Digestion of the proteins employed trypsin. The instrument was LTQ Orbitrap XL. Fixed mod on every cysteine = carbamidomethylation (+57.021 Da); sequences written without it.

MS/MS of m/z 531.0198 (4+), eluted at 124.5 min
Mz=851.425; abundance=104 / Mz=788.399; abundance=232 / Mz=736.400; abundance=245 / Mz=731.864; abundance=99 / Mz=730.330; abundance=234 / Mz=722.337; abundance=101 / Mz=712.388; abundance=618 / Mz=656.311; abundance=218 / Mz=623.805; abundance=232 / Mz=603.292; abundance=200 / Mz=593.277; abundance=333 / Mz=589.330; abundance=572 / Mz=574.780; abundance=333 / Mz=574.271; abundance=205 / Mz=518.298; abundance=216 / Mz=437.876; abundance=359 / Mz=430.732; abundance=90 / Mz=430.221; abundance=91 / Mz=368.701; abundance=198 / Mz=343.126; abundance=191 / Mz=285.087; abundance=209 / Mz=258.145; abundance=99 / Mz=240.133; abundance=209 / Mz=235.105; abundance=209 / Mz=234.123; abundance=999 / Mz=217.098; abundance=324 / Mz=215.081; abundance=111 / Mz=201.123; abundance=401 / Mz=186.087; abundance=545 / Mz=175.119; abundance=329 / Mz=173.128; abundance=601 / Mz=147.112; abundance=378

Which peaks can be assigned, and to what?
147.11 (y1 +K), 518.30 (y4 +NKE), 589.33 (y5 +A), 736.40 (y6 +F), 368.70 (y6++), 851.43 (y7 +D), 574.78 (y10++ +PAE), 603.29 (y11++ +G), 731.86 (y13++ +KE), 788.40 (y14++ +L), 258.15 (y2-H2O), 234.12 (a2)

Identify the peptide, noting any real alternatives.
1. NFGQVLKEGPAEDFANKEK, near certain